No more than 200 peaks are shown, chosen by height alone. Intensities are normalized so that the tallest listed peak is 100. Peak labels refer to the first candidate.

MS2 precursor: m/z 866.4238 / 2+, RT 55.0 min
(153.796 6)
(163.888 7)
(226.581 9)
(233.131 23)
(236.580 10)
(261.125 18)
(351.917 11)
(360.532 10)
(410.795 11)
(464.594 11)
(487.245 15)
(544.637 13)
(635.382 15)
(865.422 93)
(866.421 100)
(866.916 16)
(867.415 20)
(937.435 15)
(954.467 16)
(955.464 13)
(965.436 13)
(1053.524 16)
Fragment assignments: 233.131 (a2) | 261.125 (b2) | 487.245 (y5) | 866.421 (prec++) | 866.916 (prec++ isotope) | 867.415 (prec++ 2nd isotope) | 937.435 (y9-NH3) | 954.467 (y9) | 955.464 (y9 isotope) | 1053.524 (y10)
Leading candidate: M[Oxidation]IGM[Oxidation]TLVTHQTGPEGK (0.90)
Modifications: oxidation on M1 and oxidation on M4
Formula: C72H122N20O25S2
Monoisotopic mass: 1730.8331 Da
Mass error: -0.1 ppm
Intensity explained: 55%
Protein match: Succinate--CoA ligase [ADP-forming] subunit beta (sucC, Q6MGW1)
Location: 76-91
Protein's organism: Bdellovibrio bacteriovorus
Neutral mass: 1730.833 Da
Residues the ladder does not order: M1-I2, G3-L6, T8-T11, G12-K16

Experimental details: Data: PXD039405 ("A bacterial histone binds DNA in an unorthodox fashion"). Conditions of this sample: organism: Bdellovibrio bacteriovorus; material: cells; extract: whole cell extract; method: Q Exactive, HCD, 120 min gradient. The protease used was trypsin. Fragmentation method: HCD.